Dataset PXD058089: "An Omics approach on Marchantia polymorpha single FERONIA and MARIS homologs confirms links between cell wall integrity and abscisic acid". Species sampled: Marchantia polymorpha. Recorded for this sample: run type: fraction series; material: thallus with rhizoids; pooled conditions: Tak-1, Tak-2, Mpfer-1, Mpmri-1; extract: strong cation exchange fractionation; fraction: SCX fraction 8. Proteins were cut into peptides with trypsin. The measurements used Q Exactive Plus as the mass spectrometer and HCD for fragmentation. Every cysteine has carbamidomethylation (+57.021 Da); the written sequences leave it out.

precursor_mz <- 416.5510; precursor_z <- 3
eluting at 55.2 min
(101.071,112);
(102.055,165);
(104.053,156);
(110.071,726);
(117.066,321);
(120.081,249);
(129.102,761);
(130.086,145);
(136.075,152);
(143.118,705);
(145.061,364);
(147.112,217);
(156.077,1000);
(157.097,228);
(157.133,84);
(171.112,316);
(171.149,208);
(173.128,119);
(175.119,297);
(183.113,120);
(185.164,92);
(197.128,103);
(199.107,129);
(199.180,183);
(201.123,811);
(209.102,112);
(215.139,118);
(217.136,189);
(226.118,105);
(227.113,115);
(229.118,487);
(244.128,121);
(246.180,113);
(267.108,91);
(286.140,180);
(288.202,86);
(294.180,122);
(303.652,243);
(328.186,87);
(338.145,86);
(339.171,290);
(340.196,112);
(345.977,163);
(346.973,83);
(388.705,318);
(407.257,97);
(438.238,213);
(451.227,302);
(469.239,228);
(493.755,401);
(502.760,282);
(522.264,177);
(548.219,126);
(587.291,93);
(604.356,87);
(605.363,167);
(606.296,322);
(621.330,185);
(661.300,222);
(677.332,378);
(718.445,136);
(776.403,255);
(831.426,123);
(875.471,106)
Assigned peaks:
ion	m/z
y(1)	156.077
y(2)	227.113
y(3)	340.196
y(4)	469.239
y(5)	606.296
y(5)++	303.652
y(6)	677.332
y(6)++	339.171
y(7)	776.403
y(7)++	388.705
y(8)	875.471
y(8)++	438.238
y(9)++	502.760
b(2)	145.061
b(3)	244.128
y(2)-H2O	209.102
y(4)-H2O	451.227
y(9)-H2O++	493.755
b(3)-H2O	226.118
a(2)	117.066
internal-GV-CO	129.102
internal-VA-CO	143.118
internal-GV	157.097
internal-VA	171.112
internal-VE-CO	201.123
internal-VE	229.118
internal-HE	267.108
internal-GVE	286.140
internal-VEV	328.186
internal-AHE	338.145
E immonium	102.055
H immonium	110.071
Candidate: SGVEVVAHELAH
Reliability: 0.99
Cleavages seen: 10 of 11 | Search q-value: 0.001